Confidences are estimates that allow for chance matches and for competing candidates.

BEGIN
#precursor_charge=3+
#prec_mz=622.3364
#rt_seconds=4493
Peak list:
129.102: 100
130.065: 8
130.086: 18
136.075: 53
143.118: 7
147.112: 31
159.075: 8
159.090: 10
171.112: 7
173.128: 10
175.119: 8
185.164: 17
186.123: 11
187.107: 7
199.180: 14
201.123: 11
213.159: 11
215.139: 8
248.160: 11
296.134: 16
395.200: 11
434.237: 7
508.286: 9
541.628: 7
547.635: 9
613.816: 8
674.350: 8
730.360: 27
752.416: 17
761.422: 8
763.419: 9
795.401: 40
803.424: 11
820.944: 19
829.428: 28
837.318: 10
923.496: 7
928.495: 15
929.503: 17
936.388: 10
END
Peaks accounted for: 129.102 (y1-H2O) | 130.086 (y1-NH3) | 136.075 (imm. Y) | 147.112 (y1) | 159.075 (b2) | 159.090 (imm. W) | 248.160 (y2) | 296.134 (b3) | 395.200 (b4) | 434.237 (y3) | 508.286 (b5) | 613.816 (y10-H2O++) | 761.422 (b8-H2O) | 795.401 (y6) | 923.496 (y7)
Suggested sequence: GTHVLLGTYKPTYWTK (99%)
Formula: C89H133N21O23; Calculated monoisotopic mass: 1863.9883 Da; Bonds covered: 9 of 15; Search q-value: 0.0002; Precursor neutral mass: 1863.987 Da; Stretches of unproven order: G1-T2, L6-Y9, P11-Y13

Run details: Peptides were produced with trypsin as the protease. Acquired on Q Exactive Plus with HCD.